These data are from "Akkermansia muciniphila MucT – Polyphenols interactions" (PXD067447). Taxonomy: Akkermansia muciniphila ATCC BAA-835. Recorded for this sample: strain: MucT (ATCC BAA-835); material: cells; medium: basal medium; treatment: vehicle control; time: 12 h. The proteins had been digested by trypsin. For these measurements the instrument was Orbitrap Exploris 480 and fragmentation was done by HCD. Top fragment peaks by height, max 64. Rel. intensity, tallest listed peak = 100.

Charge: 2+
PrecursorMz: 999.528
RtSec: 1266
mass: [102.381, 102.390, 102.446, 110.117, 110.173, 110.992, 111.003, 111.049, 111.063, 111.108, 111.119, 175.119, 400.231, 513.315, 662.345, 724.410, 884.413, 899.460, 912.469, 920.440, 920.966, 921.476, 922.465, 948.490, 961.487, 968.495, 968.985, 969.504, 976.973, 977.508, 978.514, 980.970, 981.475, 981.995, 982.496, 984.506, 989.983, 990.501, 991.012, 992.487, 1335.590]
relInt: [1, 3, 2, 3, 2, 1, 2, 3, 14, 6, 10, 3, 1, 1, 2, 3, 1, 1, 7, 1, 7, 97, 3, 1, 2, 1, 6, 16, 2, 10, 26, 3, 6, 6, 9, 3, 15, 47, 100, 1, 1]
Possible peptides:
1. RQTAPFSGMAARPNLPQR, probability 90%
Molecular formula: C85H140N30O24S
Explained intensity: 50%
From protein: PDZ/DHR/GLGF domain protein (Amuc_1844, B2UN50)
Residues: 174-191
Assigned peaks:
y1: 175.119
y3: 400.231
y4: 513.315
y6: 724.410
y17(2+): 921.476
b17(2+): 912.469
precursor-NH3(2+): 991.012